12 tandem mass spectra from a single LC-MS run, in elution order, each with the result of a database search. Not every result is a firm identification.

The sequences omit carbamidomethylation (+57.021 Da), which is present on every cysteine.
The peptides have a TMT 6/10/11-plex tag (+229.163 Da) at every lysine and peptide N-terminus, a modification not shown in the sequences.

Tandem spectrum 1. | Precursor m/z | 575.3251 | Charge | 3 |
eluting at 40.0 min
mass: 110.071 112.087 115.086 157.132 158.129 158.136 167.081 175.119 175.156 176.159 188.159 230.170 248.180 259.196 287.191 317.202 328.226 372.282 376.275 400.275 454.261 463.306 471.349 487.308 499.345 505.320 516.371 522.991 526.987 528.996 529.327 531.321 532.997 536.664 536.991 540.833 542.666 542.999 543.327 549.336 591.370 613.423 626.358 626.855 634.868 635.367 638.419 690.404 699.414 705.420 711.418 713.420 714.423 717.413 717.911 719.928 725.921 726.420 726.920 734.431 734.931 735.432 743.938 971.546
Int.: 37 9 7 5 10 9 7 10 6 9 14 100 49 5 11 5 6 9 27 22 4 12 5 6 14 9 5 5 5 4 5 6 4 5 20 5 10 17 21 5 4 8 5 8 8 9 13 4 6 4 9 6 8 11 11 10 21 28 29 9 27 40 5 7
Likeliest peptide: GLVRPGSS(ph)REK
Confidence: 0.55
Runners-up: GLVRPGS(ph)SREK 0.45
The fragments leave the site open.
Assignments (top candidate):
112.09,R-17 immonium
230.17,whole tag
259.20,a1
287.19,b1
328.23,b4^2
372.28,a2
376.28,y1
400.28,b2
471.35,a3
487.31,y2-18
499.35,b3
505.32,y2
542.67,prec-98^3
543.00,prec-98^3 isotope
638.42,b4-17
971.55,y7-98

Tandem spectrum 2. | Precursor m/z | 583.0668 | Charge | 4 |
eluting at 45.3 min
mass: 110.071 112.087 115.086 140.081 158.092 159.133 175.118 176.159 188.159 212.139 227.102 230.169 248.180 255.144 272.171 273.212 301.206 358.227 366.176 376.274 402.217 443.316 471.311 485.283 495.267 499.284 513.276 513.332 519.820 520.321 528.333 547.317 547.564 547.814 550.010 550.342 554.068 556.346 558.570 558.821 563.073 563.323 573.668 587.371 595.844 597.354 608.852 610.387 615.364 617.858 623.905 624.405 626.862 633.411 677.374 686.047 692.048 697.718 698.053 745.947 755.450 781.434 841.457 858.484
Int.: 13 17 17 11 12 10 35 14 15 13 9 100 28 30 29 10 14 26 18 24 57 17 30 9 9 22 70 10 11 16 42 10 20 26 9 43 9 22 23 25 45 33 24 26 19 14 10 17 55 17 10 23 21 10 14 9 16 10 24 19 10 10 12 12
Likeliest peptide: AGLGSPERPPKTS(ph)PGSPR
Confidence: 0.90
Runners-up: AGLGSPERPPKT(ph)SPGSPR 0.05
The fragments leave the site open.
Assignments (top candidate):
112.09,R-17 immonium
158.09,y1-17
175.12,y1
230.17,whole tag
255.14,y2-17
272.17,y2
273.21,a1
301.21,b1
358.23,b2
443.32,a3
471.31,b3
495.27,y5-18
499.28,b8^2
513.28,y5
528.33,b4
547.81,b9^2
558.57,prec-98^4
558.82,prec-98^4 isotope
587.37,a5
597.35,b5-18
615.36,b5
617.86,y10-98^2
841.46,b7

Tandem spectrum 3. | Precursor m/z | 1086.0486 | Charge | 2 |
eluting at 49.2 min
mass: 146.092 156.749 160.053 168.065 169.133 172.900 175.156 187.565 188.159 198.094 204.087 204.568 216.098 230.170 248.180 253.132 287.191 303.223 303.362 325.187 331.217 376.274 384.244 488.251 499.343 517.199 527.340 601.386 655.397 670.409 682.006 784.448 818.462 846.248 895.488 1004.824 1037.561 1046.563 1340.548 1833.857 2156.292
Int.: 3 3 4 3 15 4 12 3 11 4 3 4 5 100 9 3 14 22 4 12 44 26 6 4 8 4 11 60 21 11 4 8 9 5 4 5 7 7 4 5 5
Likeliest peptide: TPVQYSQQQNS(ph)PQK
Confidence: 0.99
Assignments:
216.10,int SQ
230.17,whole tag
303.22,a1
325.19,int PVQ
331.22,b1
376.27,y1
488.25,int PVQY
499.34,a3
527.34,b3
601.39,y3
655.40,b4
670.41,y4-98
784.45,y5-98
818.46,b5

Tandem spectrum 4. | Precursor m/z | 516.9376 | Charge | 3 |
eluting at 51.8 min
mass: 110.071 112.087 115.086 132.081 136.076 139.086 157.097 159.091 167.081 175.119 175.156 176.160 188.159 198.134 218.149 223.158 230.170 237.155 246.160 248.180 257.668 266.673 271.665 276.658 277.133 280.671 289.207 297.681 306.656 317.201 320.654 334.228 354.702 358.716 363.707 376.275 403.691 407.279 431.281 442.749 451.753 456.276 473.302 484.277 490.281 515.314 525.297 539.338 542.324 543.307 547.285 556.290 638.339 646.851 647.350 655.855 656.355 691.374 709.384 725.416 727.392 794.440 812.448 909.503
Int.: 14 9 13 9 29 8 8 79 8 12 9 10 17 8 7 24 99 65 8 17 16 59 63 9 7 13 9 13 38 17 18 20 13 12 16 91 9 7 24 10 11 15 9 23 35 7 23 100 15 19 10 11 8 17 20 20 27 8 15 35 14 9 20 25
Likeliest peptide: SRS(ph)PSWYK
Confidence: 0.98
Assignments:
112.09,R-17 immonium
136.08,Y immonium
159.09,W immonium
230.17,whole tag
237.16,b2^2
271.67,b3-98^2
289.21,a1
317.20,b1
320.65,b3^2
354.70,y3-17^2
363.71,b5-98^2
376.28,y1
403.69,b5-18^2
456.28,b2-17
473.30,b2
484.28,prec-98^3
539.34,y2
542.32,b3-98
725.42,y3
794.44,y4-18
812.45,y4
909.50,y5

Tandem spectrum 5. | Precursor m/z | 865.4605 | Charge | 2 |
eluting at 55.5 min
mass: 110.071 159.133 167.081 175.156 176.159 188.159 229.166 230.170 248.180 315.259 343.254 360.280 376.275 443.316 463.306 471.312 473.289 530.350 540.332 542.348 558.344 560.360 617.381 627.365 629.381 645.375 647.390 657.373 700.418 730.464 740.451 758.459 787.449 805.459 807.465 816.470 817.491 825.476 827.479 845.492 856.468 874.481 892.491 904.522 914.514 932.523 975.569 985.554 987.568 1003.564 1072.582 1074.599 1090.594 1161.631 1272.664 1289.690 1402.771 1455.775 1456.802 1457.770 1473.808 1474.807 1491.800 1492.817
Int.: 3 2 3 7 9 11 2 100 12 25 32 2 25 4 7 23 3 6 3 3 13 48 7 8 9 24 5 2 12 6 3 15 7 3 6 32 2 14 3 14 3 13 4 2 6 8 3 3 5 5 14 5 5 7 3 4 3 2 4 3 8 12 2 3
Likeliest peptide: IQSSLSSAS(ph)PSK
Confidence: 0.99
Assignments:
230.17,whole tag
315.26,a1
343.25,b1
376.28,y1
443.32,a2
463.31,y2
471.31,b2
530.35,a3
540.33,b3-18
542.35,y3-18
558.34,b3
560.36,y3
617.38,a4
627.37,b4-18
629.38,y4-98
645.38,b4
700.42,y5-98
730.46,a5
740.45,b5-18
758.46,b5
787.45,y6-98
816.47,prec-98^2
817.49,a6
827.48,b6-18
845.49,b6
874.48,y7-98
914.51,b7-18
932.52,b7
975.57,a8
985.55,b8-18
987.57,y8-98
1003.56,b8
1072.58,b9-98
1074.60,y9-98
1161.63,y10-98
1289.69,y11-98

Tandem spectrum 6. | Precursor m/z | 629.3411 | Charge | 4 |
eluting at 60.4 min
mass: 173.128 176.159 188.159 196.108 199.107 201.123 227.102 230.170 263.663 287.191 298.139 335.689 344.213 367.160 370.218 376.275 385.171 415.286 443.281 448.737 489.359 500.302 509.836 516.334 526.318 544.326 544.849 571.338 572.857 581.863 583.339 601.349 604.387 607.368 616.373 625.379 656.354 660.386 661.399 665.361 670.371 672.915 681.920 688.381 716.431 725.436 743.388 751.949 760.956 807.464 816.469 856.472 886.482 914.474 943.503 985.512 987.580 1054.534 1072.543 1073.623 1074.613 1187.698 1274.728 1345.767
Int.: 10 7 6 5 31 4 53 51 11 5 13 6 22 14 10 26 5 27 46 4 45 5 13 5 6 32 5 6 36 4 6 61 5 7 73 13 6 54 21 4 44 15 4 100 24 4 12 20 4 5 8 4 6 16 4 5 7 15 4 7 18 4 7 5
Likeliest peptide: GGVTGSPEASISGS(ph)KGDLK
Confidence: 0.90
Runners-up: GGVTGSPEASIS(ph)GSKGDLK 0.05
The fragments leave the site open.
Assignments (top candidate):
173.13,int VT-28
199.11,int PE-28
201.12,int VT
227.10,int PE
230.17,whole tag
287.19,b1
298.14,int PEA
344.21,b2
376.28,y1
385.17,int SPEA
415.29,a3
443.28,b3
489.36,y2
509.84,y5^2
516.33,a4
526.32,b4-18
544.33,b4
572.86,y7-98^2
583.34,b5-18
601.35,b5
604.39,y3
616.37,y8-98^2
656.35,y8-18^2
660.39,a6
665.36,y8^2
670.37,b6-18
672.92,y9-98^2
688.38,b6
716.43,y10-98^2
743.39,y18^3
751.95,y11-98^2
816.47,y12-98^2
886.48,a8
914.47,b8
985.51,b9
1054.53,b10-18
1072.54,b10

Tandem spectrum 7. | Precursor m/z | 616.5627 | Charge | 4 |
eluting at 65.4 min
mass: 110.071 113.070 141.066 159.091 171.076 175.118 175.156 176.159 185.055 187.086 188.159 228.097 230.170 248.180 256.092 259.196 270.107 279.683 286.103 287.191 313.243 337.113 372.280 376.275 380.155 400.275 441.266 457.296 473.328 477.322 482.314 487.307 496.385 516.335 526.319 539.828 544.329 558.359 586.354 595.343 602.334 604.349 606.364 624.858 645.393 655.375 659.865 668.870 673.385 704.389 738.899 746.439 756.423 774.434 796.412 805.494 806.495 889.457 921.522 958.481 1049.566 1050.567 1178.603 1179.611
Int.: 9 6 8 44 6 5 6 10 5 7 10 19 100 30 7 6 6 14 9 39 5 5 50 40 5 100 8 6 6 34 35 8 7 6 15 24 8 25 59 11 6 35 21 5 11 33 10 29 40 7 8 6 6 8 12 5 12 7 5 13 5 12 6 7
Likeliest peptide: GLWSTDS(ph)AEEDKETK
Confidence: 0.99
Assignments:
159.09,W immonium
230.17,whole tag
259.20,a1
287.19,b1
372.28,a2
376.28,y1
400.28,b2
477.32,y2
482.31,y4^2
487.31,int KE
539.83,y5^2
558.36,a3
586.35,b3
595.34,y6-18^2
602.33,int EDK
604.35,y6^2
606.36,y3
645.39,a4
655.38,b4-18
659.87,y7-18^2
668.87,y7^2
673.39,b4
704.39,y8^2
738.90,y9-98^2
746.44,a5
756.42,b5-18
774.43,b5
796.41,y10-98^2
889.46,b6
958.48,b7-98

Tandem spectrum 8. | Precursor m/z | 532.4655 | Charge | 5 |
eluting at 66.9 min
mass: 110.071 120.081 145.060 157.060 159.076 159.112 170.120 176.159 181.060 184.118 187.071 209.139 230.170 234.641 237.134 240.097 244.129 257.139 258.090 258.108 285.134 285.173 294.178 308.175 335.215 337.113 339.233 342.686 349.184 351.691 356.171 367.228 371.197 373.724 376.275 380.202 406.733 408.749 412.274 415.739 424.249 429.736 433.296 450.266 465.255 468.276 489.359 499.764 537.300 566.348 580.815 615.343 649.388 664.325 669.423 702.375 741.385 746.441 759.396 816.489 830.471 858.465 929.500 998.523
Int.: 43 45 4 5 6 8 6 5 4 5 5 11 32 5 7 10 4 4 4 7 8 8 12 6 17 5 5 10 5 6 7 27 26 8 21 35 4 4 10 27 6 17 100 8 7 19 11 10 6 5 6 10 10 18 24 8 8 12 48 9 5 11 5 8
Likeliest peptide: HTFSGVAS(ph)VESSSGEAFHVGK
Confidence: 0.75
Runners-up: HTFSGVASVESS(ph)SGEAFHVGK 0.10; HTFSGVASVES(ph)SSGEAFHVGK 0.10
The fragments leave the site open.
Assignments (top candidate):
110.07,H immonium
120.08,F immonium
145.06,int SG
159.08,int GE-28
184.12,b1^2
187.07,int GE
209.14,int HV-28
230.17,whole tag
234.64,b2^2
237.13,int HV
240.10,int GEA-18
244.13,int SGV
257.14,int FH-28
258.11,int GEA
285.13,int FH
308.18,b3^2
335.22,y4^2
339.23,a1
342.69,b4-18^2
351.69,b4^2
356.17,int AFH
367.23,b1
371.20,b5-18^2
376.28,y1
380.20,b5^2
408.75,y5^2
429.74,b6^2
433.30,y2
450.27,b2-18
465.26,b7^2
468.28,b2
499.76,b8-98^2
537.30,y8^2
580.82,y9^2
615.34,b3
669.42,y4
702.38,b4
741.39,b5-18
759.40,b5
816.49,y5
830.47,a6
858.47,b6
929.50,b7
998.52,b8-98

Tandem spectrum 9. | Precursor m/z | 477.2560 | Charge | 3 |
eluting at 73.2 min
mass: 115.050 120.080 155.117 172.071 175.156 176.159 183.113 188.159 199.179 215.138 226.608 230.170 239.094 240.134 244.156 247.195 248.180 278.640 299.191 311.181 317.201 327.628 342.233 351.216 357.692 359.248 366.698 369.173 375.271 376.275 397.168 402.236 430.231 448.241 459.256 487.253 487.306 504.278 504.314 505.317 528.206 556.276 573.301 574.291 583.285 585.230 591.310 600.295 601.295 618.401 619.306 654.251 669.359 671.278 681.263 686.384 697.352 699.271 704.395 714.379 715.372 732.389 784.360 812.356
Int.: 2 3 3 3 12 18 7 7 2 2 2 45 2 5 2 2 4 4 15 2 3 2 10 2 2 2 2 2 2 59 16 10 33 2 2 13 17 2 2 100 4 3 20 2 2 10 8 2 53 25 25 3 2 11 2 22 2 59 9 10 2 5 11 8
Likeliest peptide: S(ph)MGNLLEK
Confidence: 0.99
Assignments:
172.07,int GN
230.17,whole tag
244.16,y2-18^2
359.25,y1-17
369.17,a1
376.28,y1
397.17,b1
430.23,b2-98
487.25,b3-98
487.31,y2-18
505.32,y2
528.21,b2
585.23,b3
601.30,b4-98
618.40,y3
671.28,a4
681.26,b4-18
699.27,b4
714.38,b5-98
784.36,a5
812.36,b5

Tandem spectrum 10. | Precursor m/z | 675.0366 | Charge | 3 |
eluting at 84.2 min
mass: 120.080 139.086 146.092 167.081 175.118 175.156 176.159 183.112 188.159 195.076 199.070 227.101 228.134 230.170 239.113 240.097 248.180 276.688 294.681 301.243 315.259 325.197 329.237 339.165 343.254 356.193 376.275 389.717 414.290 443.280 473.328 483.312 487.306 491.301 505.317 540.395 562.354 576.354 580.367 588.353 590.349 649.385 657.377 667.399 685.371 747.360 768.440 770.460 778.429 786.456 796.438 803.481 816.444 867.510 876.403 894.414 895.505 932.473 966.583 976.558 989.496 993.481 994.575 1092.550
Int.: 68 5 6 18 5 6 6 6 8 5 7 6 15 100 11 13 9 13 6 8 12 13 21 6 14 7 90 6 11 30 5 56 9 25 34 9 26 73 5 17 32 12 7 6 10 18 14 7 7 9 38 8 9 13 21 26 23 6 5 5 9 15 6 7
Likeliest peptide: LAS(ph)PSEVVQQVAEK
Confidence: 0.99
Assignments:
228.13,int VQ
230.17,whole tag
315.26,a1
343.25,b1
356.19,int VQQ
376.28,y1
414.29,b2
483.31,b3-98
487.31,y2-18
505.32,y2
576.35,y3
580.37,b4-98
667.40,b5-98
747.36,b5-18
786.46,y5-17
796.44,b6-98
803.48,y5
876.40,b6-18
894.41,b6
895.51,b7-98
993.48,b7
994.58,b8-98
1092.55,b8

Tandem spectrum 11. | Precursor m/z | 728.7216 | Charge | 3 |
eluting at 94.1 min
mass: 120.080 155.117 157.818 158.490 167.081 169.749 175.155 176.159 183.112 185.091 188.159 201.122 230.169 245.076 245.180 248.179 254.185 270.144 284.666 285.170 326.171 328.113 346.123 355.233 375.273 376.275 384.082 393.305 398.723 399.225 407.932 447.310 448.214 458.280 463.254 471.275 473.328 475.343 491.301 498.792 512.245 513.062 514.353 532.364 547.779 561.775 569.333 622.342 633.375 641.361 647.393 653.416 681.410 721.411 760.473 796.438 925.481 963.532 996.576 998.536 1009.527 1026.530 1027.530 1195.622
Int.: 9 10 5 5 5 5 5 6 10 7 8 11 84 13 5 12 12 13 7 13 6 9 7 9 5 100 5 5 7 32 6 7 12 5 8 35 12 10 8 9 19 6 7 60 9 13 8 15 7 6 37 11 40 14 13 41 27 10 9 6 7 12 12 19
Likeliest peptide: RNS(ph)LDQVVLEVMDK
Confidence: 0.99
Assignments:
230.17,whole tag
285.17,b3-98^2
376.28,y1
399.23,b5-98^2
448.21,b5^2
463.25,b6-98^2
491.30,y2
512.25,b6^2
561.78,b7^2
569.33,b3-98
622.34,y3
721.41,y4
963.53,y6

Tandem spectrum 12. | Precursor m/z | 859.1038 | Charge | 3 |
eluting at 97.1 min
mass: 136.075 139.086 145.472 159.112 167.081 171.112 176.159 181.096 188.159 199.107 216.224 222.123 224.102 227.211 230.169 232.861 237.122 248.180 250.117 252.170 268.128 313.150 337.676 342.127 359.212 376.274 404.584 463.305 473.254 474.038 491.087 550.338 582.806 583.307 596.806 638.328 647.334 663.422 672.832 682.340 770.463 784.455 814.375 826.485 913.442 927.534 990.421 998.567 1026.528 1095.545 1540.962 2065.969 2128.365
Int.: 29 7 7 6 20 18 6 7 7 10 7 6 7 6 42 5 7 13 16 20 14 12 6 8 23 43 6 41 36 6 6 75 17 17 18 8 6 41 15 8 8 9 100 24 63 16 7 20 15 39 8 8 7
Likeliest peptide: ENPEDVLS(ph)PTSVATYLSSK
Confidence: 0.95
Assignments:
136.08,Y immonium
171.11,int VA
181.10,int PT-18
199.11,int PT
230.17,whole tag
342.13,int PED
359.21,b1
376.27,y1
463.31,y2
473.25,b2
550.34,y3
663.42,y4
814.38,b5
826.49,y5
913.44,b6
927.53,y6
998.57,y7
1026.53,b7
1095.55,b8-98

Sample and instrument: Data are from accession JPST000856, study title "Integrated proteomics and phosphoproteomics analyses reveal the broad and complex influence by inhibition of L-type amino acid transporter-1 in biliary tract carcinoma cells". This sample is of Homo sapiens origin. Sample details: strain: KKU-213; material: biliary tract cancer cells; extract: IMAC phosphopeptide enrichment. The protein sample was treated with trypsin for digestion. The mass spectrometer used for acquisition was Q Exactive.